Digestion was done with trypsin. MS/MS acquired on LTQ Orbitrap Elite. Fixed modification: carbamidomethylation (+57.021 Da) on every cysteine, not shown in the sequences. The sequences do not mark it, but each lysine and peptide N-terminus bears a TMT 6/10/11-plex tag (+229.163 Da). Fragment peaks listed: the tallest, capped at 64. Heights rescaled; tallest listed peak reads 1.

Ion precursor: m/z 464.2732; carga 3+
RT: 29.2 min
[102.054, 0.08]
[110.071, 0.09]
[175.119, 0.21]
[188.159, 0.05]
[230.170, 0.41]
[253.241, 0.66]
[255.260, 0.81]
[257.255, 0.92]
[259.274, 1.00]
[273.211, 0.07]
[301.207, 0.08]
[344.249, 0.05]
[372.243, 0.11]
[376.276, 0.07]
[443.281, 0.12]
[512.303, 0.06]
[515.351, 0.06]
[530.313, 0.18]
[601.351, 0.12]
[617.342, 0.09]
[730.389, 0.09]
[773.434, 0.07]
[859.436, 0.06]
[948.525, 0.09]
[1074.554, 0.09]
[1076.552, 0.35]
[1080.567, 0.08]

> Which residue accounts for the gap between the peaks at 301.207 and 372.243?
That is a gap of 71.036, so it matches alanine (A) (residue mass 71.037).

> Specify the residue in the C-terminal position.
It is arginine (R).

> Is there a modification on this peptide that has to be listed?
Nope.

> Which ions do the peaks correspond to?
175.119 = y1, 948.525 = y6, 301.207 = b1, 372.243 = b2, 443.281 = b3, 530.313 = b4, 601.351 = b5, 730.389 = b6, 859.436 = b7, 515.351 = y2-NH3, 773.434 = y4-NH3, 512.303 = b4-H2O, 273.211 = a1, 344.249 = a2, 102.054 = Imm-E, 230.170 = cleaved tag

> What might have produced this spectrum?
AAASAEEKR - high

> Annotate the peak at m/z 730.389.
At m/z 730.389 the ion is b6, which denotes the first 6 residues (AAASAE), charge 1+.

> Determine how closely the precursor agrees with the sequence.
The theoretical value, m/z 464.2733, yields a relative error of -0.3 ppm.

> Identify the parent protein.
RNA-binding protein 25 (MGAL_10B064059, A0A8B6GAV0), residues 674 to 682.

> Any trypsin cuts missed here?
n = 1; after K8.